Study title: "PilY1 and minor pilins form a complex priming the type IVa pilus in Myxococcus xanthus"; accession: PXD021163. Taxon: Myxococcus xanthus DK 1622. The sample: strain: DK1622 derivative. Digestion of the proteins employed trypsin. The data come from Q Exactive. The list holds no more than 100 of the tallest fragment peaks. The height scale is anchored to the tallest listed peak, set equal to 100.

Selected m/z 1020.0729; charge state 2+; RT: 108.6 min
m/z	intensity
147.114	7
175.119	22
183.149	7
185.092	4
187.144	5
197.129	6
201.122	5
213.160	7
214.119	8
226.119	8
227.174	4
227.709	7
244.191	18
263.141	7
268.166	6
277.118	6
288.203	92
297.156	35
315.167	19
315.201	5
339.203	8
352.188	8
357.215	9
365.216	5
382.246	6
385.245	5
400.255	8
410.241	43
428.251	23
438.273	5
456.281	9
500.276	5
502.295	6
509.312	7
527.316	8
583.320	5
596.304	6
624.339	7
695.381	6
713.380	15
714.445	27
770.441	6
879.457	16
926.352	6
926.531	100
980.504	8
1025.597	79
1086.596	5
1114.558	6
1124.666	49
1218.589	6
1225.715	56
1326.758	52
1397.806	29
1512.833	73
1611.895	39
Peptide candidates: {"AAATLVDATTVVPDLVVDLR": "secure"}
Mods: none | Formula: C90H155N23O30 | Calculated monoisotopic mass: 2038.1310 Da | Mass error: +0.1 ppm | Cleavages seen: 14 of 19 | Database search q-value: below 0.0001 | Organism: Myxococcus xanthus | Stretches of unproven order: P13-D14, L15-V16, V17-D18
Ion assignments: 175.119: y1; 197.129: int(VP); 201.122: int(TV); 213.160: int(LV); 214.119: b3; 288.203: y2; 297.156: b4-H2O; 315.167: b4; 357.215: int(AATL); 385.245: int(ATLV); 400.255: a5; 410.241: b5-H2O; 428.251: b5; 502.295: y4; 509.312: b6-H2O; 527.316: b6; 624.339: b7-H2O; 713.380: b8; 714.445: y6; 926.531: y8; 1025.597: y9; 1124.666: y10; 1225.715: y11; 1326.758: y12; 1397.806: y13; 1512.833: y14; 1611.895: y15